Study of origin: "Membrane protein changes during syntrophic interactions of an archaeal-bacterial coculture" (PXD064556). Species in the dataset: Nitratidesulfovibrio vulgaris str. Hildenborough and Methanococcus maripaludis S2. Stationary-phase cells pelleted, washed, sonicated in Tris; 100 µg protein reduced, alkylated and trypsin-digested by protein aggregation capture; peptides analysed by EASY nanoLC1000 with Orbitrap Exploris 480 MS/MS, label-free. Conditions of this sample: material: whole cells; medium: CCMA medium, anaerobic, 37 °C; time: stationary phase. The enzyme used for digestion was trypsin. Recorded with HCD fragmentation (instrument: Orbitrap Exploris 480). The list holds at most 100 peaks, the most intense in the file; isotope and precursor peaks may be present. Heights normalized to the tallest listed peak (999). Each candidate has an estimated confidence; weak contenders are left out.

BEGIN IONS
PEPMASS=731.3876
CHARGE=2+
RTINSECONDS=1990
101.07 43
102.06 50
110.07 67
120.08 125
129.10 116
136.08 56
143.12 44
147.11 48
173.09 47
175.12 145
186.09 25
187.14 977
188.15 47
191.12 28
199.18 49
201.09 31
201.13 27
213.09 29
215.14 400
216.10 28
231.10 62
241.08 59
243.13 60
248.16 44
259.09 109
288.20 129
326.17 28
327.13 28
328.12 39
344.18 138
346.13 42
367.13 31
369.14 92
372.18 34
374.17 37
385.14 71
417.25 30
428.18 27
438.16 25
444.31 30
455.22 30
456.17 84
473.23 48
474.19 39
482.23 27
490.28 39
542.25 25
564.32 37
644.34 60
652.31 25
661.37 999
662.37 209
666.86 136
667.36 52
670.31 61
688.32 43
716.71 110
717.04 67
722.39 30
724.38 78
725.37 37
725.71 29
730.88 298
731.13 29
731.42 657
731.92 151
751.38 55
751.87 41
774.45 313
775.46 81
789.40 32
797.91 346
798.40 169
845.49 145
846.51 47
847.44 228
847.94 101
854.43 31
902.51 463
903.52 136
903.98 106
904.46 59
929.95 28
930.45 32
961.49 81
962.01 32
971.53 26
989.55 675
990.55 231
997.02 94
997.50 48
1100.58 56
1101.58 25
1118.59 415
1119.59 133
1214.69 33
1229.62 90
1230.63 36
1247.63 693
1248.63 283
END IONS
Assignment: TIEESGALPFEIR
ID confidence: almost certain, 99%
Modified residues: none | Theoretical neutral mass: 1460.7511 Da | Share of listed intensity explained: 64% | Backbone bonds with an ion: 11 of 12 | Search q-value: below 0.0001 | Species: Nitratidesulfovibrio vulgaris | Order taken from the database: T1-I2
Annotation: 175.12 [y1], 288.20 [y2], 417.25 [y3], 564.32 [y4], 661.37 [y5], 774.45 [y6], 845.49 [y7], 902.51 [y8], 989.55 [y9], 1118.59 [y10], 1247.63 [y11], 215.14 [b2], 344.18 [b3], 688.32 [b7], 644.34 [y5-NH3], 971.53 [y9-H2O], 1100.58 [y10-H2O], 1229.62 [y11-H2O], 326.17 [b3-H2O], 455.22 [b4-H2O], 542.25 [b5-H2O], 670.31 [b7-H2O], 187.14 [a2], 216.10 [internal SGA], 231.10 [internal EE-CO], 241.08 [internal EE-H2O], 243.13 [internal IE], 259.09 [internal EE], 328.12 [internal EES-H2O], 346.13 [internal EES], 372.18 [internal IEE], 374.17 [internal PFE], 102.06 [imm(E)], 120.08 [imm(F)], 188.15 [a2 isotope], 662.37 [y5 isotope], 775.46 [y6 isotope], 903.52 [y8 isotope], 990.55 [y9 isotope], 1101.58 [y10-H2O isotope], 1119.59 [y10 isotope], 1230.63 [y11-H2O isotope], 1248.63 [y11 isotope]